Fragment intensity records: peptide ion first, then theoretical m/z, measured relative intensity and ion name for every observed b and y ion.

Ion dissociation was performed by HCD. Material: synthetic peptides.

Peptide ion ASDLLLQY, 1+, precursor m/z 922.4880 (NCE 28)
182.08 : 1 "y1"
274.10 : 9 "b3"
310.14 : 20 "y2"
387.19 : 56 "b4"
423.22 : 12 "y3"
500.27 : 100 "b5"
536.31 : 2 "y4"
613.36 : 46 "b6"
741.41 : 23 "b7"

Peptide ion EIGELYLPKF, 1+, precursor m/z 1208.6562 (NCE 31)
243.13 : 18 "b2"
294.18 : 22 "y2"
300.16 : 51 "b3"
391.23 : 100 "y3"
429.20 : 34 "b4"
504.32 : 34 "y4"
542.28 : 36 "b5"
667.38 : 12 "y5"
705.35 : 59 "b6"
780.47 : 7 "y6"
818.43 : 17 "b7"
966.53 : 4 "y8"
1079.61 : 2 "y9"

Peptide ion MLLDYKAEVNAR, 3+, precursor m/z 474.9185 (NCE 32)
175.12 : 6 "y1"
245.13 : 21 "b2"
246.16 : 2 "y2"
358.22 : 1 "b3"
360.20 : 9 "y3"
394.22 : 29 "y7²⁺"
459.27 : 21 "y4"
475.76 : 41 "y8²⁺"
533.27 : 24 "y9²⁺"
588.31 : 31 "y5"
589.81 : 40 "y10²⁺"
646.35 : 18 "y11²⁺"
659.35 : 100 "y6"
787.44 : 22 "y7"
950.51 : 8 "y8"
1065.53 : 8 "y9"

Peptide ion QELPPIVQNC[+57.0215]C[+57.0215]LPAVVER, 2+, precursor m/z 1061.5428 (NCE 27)
175.12 : 3 "y1"
258.11 : 9 "b2"
304.16 : 3 "y2"
371.19 : 10 "b3"
403.23 : 5 "y3"
468.25 : 1 "b4"
670.39 : 11 "y6"
678.38 : 2 "b6"
777.45 : 5 "b7"
783.47 : 1 "y7"
827.92 : 2 "y14²⁺"
876.45 : 100 "y15²⁺"
905.51 : 1 "b8"
932.99 : 7 "y16²⁺"
943.50 : 2 "y8"
1103.53 : 2 "y9"
1217.58 : 4 "y10"
1345.64 : 12 "y11"
1444.70 : 8 "y12"
1452.70 : 1 "b12"
1654.84 : 4 "y14"
1751.89 : 8 "y15"

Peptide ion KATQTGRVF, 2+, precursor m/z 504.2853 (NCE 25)
166.09 : 10 "y1"
200.14 : 21 "b2"
372.21 : 9 "b7²⁺"
404.72 : 7 "y7²⁺"
421.75 : 20 "b8²⁺"
478.28 : 17 "y4"
579.32 : 31 "y5"
707.38 : 26 "y6"
808.43 : 100 "y7"
879.47 : 99 "y8"

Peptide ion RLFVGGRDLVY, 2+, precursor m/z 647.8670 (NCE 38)
182.08 : 21 "y1"
270.19 : 6 "b2"
281.15 : 9 "y2"
393.74 : 14 "b7²⁺"
394.23 : 7 "y3"
417.26 : 11 "b3"
451.25 : 100 "b8²⁺"
507.80 : 17 "b9²⁺"
516.33 : 17 "b4"
557.33 : 22 "b10²⁺"
573.35 : 10 "b5"
630.37 : 15 "b6"
722.38 : 2 "y6"
779.40 : 25 "y7"
878.47 : 20 "y8"
1025.54 : 45 "y9"
1138.63 : 33 "y10"

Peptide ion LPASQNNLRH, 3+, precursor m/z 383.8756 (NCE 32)
156.08 : 100 "y1"
211.14 : 5 "b2"
312.18 : 29 "y2"
425.26 : 21 "y3"
434.72 : 19 "y7²⁺"
470.24 : 18 "y8²⁺"
518.77 : 7 "y9²⁺"
539.30 : 22 "y4"
653.35 : 43 "y5"
781.41 : 15 "y6"
868.44 : 29 "y7"
939.48 : 29 "y8"

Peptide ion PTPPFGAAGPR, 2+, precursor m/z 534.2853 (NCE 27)
199.11 : 4 "b2"
386.71 : 4 "y8²⁺"
435.24 : 100 "y9²⁺"
485.76 : 2 "y10²⁺"
528.29 : 1 "y6"
675.36 : 1 "y7"
772.41 : 6 "y8"
869.46 : 10 "y9"

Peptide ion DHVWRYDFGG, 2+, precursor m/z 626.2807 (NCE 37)
133.06 : 4 "y2"
253.09 : 100 "b2"
280.13 : 3 "y3"
352.16 : 16 "b3"
429.21 : 4 "b6²⁺"
486.72 : 6 "b7²⁺"
568.77 : 3 "y9²⁺"
714.32 : 7 "y6"
857.41 : 4 "b6"
900.40 : 48 "y7"
972.43 : 6 "b7"
999.47 : 35 "y8"

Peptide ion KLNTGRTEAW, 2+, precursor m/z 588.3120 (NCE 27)
205.10 : 13 "y1"
242.19 : 12 "b2"
276.13 : 8 "y2"
356.23 : 4 "b3"
450.75 : 14 "b8²⁺"
457.28 : 2 "b4"
486.27 : 36 "b9²⁺"
524.26 : 2 "y9²⁺"
662.33 : 2 "y5"
670.40 : 1 "b6"
719.35 : 15 "y6"
820.39 : 22 "y7"
900.49 : 7 "b8"
934.44 : 100 "y8"
971.53 : 13 "b9"
1047.52 : 70 "y9"

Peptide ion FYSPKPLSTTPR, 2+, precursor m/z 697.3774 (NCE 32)
175.12 : 2 "y1"
272.17 : 3 "y2"
311.14 : 20 "b2"
373.22 : 2 "y3"
386.22 : 9 "y7²⁺"
398.17 : 7 "b3"
450.27 : 13 "y8²⁺"
474.27 : 2 "y4"
498.80 : 18 "y9²⁺"
542.31 : 38 "y10²⁺"
561.30 : 7 "y5"
623.84 : 7 "y11²⁺"
674.38 : 4 "y6"
771.44 : 100 "y7"
899.53 : 7 "y8"
996.58 : 36 "y9"
1083.62 : 20 "y10"
1246.68 : 1 "y11"

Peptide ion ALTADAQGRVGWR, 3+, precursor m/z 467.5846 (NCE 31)
175.12 : 5 "y1"
185.13 : 11 "b2"
286.18 : 2 "b3"
418.22 : 1 "y3"
429.74 : 2 "y7²⁺"
465.26 : 23 "y8²⁺"
517.29 : 1 "y4"
522.77 : 21 "y9²⁺"
558.29 : 28 "y10²⁺"
608.81 : 100 "y11²⁺"
665.35 : 3 "y12²⁺"

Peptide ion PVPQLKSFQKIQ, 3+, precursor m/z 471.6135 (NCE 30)
147.08 : 23 "y1"
197.13 : 36 "b2"
260.16 : 15 "y2"
388.26 : 9 "y3"
422.24 : 2 "b4"
439.76 : 2 "y7²⁺"
496.30 : 4 "y8²⁺"
516.31 : 5 "y4"
535.32 : 1 "b5"
560.33 : 7 "y9²⁺"
608.86 : 100 "y10²⁺"
658.39 : 4 "y11²⁺"
663.38 : 4 "y5"
750.41 : 9 "y6"
878.51 : 8 "y7"
991.59 : 8 "y8"

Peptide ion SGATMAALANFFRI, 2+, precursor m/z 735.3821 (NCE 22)
132.10 : 5 "y1"
288.20 : 35 "y2"
435.27 : 30 "y3"
448.19 : 24 "b5"
519.22 : 28 "b6"
582.34 : 30 "y4"
590.26 : 36 "b7"
669.83 : 80 "b13²⁺"
696.38 : 67 "y5"
767.42 : 100 "y6"
774.38 : 31 "b9"
880.50 : 81 "y7"
888.42 : 13 "b10"
951.54 : 73 "y8"
1022.58 : 61 "y9"
1035.49 : 12 "b11"
1182.56 : 7 "b12"